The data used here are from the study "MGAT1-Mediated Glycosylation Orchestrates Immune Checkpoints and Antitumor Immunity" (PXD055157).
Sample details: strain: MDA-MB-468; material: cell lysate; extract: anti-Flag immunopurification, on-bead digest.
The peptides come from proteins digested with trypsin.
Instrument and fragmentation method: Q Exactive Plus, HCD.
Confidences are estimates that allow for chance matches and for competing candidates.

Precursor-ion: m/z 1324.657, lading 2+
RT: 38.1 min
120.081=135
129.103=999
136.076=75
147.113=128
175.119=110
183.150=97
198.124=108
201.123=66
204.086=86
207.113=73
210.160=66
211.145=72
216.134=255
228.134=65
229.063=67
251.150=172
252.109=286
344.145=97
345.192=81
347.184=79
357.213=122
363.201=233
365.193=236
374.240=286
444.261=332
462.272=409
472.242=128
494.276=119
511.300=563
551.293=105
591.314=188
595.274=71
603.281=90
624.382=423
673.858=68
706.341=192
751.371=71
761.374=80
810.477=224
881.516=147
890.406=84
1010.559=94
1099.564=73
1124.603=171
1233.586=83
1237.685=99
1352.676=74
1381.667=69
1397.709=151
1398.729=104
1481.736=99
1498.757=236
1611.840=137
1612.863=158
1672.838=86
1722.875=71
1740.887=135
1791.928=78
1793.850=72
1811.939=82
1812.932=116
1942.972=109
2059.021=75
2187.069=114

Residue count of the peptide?
23 amino acid residues.

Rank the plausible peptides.
FSKVEDMAELTC[+57.0215]LNEASVLHNLK
Confidence: 99%

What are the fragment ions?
{"120.081": "immonium F", "129.103": "y1-H2O", "147.113": "y1", "198.124": "SK-H2O internal", "207.113": "a2", "216.134": "SK internal", "228.134": "LN internal", "251.150": "LH internal", "252.109": "HN internal", "344.145": "VED internal", "345.192": "b3-H2O", "357.213": "y3-NH3", "363.201": "b3", "365.193": "LHN internal", "374.240": "y3", "444.261": "b4-H2O", "462.272": "b4", "472.242": "KVED internal", "494.276": "y4-NH3", "511.300": "y4", "591.314": "b5", "624.382": "y5", "706.341": "b6", "810.477": "y7", "881.516": "y8", "890.406": "b8-H2O", "1010.559": "y9", "1124.603": "y10", "1233.586": "b11-H2O", "1237.685": "y11", "1397.709": "y12", "1481.736": "y13-NH3", "1498.757": "y13", "1611.840": "y14", "1722.875": "y15-H2O", "1740.887": "y15", "1811.939": "y16", "1812.932": "y16 M+1", "1942.972": "y17", "2187.069": "y19"}

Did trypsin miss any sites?
The missed-cleavage count is 1, with no cut after K3.